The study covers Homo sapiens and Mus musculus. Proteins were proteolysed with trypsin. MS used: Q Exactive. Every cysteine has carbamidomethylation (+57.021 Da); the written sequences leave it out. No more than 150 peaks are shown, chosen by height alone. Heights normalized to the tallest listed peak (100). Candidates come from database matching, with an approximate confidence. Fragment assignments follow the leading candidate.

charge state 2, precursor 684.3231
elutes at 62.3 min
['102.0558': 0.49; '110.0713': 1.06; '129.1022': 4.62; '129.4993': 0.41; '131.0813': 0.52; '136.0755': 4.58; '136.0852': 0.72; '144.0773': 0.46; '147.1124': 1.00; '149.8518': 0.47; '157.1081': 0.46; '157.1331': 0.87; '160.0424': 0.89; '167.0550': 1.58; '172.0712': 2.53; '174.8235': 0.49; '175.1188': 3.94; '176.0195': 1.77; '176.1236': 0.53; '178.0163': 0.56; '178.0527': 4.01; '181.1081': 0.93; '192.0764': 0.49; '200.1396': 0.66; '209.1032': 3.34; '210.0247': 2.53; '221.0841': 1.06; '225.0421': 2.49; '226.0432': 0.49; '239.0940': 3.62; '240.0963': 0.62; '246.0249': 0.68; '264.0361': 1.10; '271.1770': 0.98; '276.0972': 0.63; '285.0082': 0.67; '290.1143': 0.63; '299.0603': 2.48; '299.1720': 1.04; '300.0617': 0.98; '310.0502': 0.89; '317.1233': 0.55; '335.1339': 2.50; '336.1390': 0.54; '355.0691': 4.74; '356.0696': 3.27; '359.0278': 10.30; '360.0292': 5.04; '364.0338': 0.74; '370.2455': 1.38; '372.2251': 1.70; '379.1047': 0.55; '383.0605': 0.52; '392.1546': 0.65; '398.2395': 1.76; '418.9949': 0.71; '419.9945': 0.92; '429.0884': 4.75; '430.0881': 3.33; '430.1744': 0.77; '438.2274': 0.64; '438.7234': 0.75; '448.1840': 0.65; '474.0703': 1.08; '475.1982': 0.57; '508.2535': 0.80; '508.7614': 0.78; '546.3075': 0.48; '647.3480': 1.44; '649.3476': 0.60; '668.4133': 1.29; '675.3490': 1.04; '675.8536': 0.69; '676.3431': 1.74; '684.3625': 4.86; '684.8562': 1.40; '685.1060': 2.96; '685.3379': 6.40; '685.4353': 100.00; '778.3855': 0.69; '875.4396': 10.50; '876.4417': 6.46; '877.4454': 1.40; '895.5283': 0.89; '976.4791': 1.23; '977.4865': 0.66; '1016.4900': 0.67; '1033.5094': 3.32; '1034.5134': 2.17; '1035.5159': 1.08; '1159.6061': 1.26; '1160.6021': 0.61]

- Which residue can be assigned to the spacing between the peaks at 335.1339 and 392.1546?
  Measured gap 57.0207 versus residue mass 57.0215: a match to glycine (G).

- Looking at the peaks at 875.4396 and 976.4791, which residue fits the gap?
  A difference of 101.0395 is observed; it matches threonine (T), residue mass 101.0477.

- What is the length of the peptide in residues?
  Peptide length = 13 residues.

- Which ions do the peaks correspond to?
    175.1188 y1+
  546.3075 y5+
  647.3480 y6+
  778.3855 y7+
  875.4396 y8+
  438.2274 y8++
  976.4791 y9+
  1033.5094 y10+
  172.0712 b2+
  335.1339 b3+
  392.1546 b4+
  157.1081 y1-H2O+
  1016.4900 y10-NH3+
  508.2535 y10-H2O++
  317.1233 b3-H2O+
  475.1982 b5-H2O+
  144.0773 a2+
  136.0755 immonium Y
  176.1236 y1+ 13C
  336.1390 b3+ 13C
  876.4417 y8+ 13C
  877.4454 y8+ 13C2
  977.4865 y9+ 13C
  1034.5134 y10+ 13C
  1035.5159 y10+ 13C2

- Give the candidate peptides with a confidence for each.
  NGYGTPMTSNAVR [99%]

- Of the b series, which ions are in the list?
  b2, b3 and b4.

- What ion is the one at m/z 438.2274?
  m/z 438.2274 is assigned as y8++, that is, the last 8 residues (PMTSNAVR), charge 2+.

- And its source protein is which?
  Junctional adhesion molecule A (F11R, Q9Y624, Homo sapiens), residues 216 to 228.